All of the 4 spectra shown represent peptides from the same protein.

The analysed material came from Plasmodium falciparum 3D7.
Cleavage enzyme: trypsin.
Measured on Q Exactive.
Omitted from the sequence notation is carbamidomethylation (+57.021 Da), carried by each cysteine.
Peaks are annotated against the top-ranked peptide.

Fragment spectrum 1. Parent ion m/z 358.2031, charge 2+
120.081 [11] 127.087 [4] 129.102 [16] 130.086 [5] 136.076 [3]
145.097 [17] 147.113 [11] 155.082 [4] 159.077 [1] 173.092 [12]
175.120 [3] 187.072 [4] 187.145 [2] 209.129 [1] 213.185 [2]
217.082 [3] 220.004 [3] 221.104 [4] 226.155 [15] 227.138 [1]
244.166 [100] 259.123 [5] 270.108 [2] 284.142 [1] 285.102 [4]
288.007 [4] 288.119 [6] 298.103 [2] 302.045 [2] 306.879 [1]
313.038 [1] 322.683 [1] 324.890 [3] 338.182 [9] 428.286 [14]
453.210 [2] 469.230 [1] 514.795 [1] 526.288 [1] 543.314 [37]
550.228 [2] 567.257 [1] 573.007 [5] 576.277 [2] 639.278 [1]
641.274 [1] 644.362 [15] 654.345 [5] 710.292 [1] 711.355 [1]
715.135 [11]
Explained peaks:
- y1 +K, 147.113
- y2 +P, 244.166
- y4 +AL, 428.286
- y5 +D, 543.314
- y6 +T, 644.362
- y6 2+, 322.683
- b2 +AT, 173.092
- b3 +D, 288.119
- y1-H2O, 129.102
- y1-NH3, 130.086
- y2-H2O, 226.155
- y2-NH3, 227.138
- y5-NH3, 526.288
- b2-H2O, 155.082
- b3-H2O, 270.108
- a2, 145.097
- int. DA-CO, 159.077
- int. DA, 187.072
- int. TD, 217.082
Peptide: ATDALPK, 99%

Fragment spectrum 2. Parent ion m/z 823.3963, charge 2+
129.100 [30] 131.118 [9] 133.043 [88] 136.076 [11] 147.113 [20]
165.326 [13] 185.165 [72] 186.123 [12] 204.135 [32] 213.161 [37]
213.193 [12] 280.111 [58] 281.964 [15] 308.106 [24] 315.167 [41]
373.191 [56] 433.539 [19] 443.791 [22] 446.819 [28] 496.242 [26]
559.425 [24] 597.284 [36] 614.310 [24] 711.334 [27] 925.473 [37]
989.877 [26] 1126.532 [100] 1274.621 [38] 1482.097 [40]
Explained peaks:
- y1 +K, 147.113
- y2 +G, 204.135
- y4 +YE, 496.242
- y5 +T, 597.284
- y6 +N, 711.334
- y8 +TL, 925.473
- y10 +SN, 1126.532
- b2 +VL, 213.161
- b3 +C, 373.191
- y2-H2O, 186.123
- y3-H2O, 315.167
- a2, 185.165
- int. CF-CO, 280.111
- int. CF, 308.106
- Imm-C(cam), 133.043
- Imm-Y, 136.076
Peptide: VLCFSNTLNTYEGK, 99%

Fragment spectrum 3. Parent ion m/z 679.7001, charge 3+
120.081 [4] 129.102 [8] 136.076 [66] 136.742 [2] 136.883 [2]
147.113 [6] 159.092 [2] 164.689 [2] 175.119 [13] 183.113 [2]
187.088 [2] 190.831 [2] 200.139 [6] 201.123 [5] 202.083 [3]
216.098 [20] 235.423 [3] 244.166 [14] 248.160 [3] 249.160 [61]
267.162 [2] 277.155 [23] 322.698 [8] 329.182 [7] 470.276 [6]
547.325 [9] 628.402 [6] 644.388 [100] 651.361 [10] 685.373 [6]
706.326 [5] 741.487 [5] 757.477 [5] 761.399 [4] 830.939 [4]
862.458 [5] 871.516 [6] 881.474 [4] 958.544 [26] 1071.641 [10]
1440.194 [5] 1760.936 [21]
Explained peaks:
- y1 +R, 175.119
- y5, 644.388
- y5 2+, 322.698
- y6 +L, 757.477
- y7 +N, 871.516
- y8 +S, 958.544
- y9 +I, 1071.641
- y11 2+ +TE, 651.361
- y15, 1760.936
- b2 +IY, 277.155
- a2, 249.160
- int. IS-H2O, 183.113
- int. IS, 201.123
- int. SN, 202.083
- int. TN, 216.098
- int. TNI, 329.182
- int. PPFK, 470.276
- Imm-F, 120.081
- Imm-Y, 136.076
Peptide: IYTNIMTEISNLPPFKR, 99%

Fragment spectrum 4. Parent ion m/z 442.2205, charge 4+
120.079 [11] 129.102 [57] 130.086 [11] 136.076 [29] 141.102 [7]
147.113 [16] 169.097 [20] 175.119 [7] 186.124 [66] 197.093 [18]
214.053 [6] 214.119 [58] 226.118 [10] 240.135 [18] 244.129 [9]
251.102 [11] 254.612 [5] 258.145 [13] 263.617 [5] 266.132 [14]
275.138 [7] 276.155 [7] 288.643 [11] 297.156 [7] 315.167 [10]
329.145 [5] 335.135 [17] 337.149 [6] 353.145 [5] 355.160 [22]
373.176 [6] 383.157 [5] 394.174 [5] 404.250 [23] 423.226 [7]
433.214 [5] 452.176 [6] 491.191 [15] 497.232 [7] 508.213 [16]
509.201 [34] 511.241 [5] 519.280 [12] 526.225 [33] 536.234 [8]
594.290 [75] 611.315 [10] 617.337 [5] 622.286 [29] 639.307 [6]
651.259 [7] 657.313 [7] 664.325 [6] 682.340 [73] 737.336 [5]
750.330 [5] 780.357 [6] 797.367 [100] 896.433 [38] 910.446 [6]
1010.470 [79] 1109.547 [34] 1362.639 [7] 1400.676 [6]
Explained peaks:
- y1 +K, 147.113
- y2 +E, 276.155
- y3 +K, 404.250
- y4 +D, 519.280
- y5 +Y, 682.340
- y6 +D, 797.367
- y7 +V, 896.433
- y8 +N, 1010.470
- y9 +V, 1109.547
- b2 +EK, 258.145
- b3 +D, 373.176
- b6 +NGL, 657.313
- b12, 1362.639
- y1-H2O, 129.102
- y1-NH3, 130.086
- y5-H2O, 664.325
- y8-NH3 2+, 497.232
- b2-H2O, 240.135
- b3-H2O, 355.160
- b5-H2O, 526.225
- b5-H2O 2+, 263.617
- b6-H2O, 639.307
- b13-NH3 2+, 737.336
- int. VN-CO, 186.124
- int. VN, 214.119
- int. KD, 244.129
- int. NVD, 329.145
- int. YDKE, 536.234
- Imm-Y, 136.076
Peptide: EKDNGLVNVDYDKEK, 99%

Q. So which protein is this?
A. Acyl-CoA synthetase (PF3D7_0731600, Q8I6Z1).

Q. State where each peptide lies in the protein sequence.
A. VLCFSNTLNTYEGK (102-115), EKDNGLVNVDYDKEK (234-248), IYTNIMTEISNLPPFKR (391-407), ATDALPK (519-525).

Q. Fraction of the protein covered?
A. Residue count: 53 covered of 811 total (7%).